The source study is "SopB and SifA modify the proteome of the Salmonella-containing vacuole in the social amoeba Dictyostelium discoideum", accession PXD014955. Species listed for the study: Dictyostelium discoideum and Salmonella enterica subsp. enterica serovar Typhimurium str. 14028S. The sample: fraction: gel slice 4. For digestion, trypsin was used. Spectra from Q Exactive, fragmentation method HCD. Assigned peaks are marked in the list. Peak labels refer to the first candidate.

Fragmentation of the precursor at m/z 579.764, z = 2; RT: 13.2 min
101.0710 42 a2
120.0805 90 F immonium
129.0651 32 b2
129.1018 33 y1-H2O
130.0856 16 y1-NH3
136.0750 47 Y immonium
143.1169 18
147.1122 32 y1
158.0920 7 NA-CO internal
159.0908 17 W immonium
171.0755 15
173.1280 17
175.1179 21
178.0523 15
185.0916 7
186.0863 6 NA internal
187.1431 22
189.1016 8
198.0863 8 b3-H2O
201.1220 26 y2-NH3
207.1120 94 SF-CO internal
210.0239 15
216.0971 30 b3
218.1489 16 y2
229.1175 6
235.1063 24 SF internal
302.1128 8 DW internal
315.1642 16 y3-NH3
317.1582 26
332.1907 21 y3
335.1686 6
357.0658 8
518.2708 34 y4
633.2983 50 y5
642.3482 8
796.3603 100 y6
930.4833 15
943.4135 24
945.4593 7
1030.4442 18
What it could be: {"GASFYDWNAK": 0.99}
PTMs: none
Chemical formula: C54H71N13O16
Theoretical neutral mass: 1157.5142 Da
Bond coverage: 8 of 9
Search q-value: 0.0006
Protein's organism: Dictyostelium discoideum
Measured neutral mass: 1157.513 Da
Residues whose order the peaks leave open: G1-A2